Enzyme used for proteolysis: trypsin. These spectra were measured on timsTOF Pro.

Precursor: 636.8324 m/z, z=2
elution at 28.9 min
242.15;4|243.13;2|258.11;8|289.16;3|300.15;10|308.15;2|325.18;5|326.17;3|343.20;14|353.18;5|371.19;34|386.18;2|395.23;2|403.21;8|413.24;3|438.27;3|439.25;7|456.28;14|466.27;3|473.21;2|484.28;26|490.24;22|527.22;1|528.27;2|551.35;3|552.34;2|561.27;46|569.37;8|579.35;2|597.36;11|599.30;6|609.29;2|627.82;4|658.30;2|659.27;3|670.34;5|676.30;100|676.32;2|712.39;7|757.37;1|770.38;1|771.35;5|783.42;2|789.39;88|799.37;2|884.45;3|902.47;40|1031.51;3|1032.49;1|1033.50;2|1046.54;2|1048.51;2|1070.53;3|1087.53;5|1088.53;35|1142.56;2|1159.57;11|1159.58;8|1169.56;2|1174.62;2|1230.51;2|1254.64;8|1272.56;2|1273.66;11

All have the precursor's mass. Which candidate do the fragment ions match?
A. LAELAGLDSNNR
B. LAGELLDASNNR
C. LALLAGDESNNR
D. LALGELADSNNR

Select B (LAGELLDASNNR). The matched b and y ions number 6 for A, 16 for B, 6 for C and 10 for D.

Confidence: 0.99
Fragment assignments:
289.16  y2
403.21  y3
490.24  y4
561.27  y5
676.30  y6
789.39  y7
902.47  y8
1031.51  y9
1088.53  y10
1159.57  y11
242.15  b3
371.19  b4
484.28  b5
597.36  b6
712.39  b7
783.42  b8
386.18  y3-NH3
473.21  y4-NH3
658.30  y6-H2O
659.27  y6-NH3
884.45  y8-H2O
1070.53  y10-H2O
353.18  b4-H2O
466.27  b5-H2O
579.35  b6-H2O
343.20  a4
456.28  a5
569.37  a6
627.82  prec-H2O^2
243.13  internal-EL
258.11  internal-AGE
300.15  internal-GEL
413.24  internal-GELL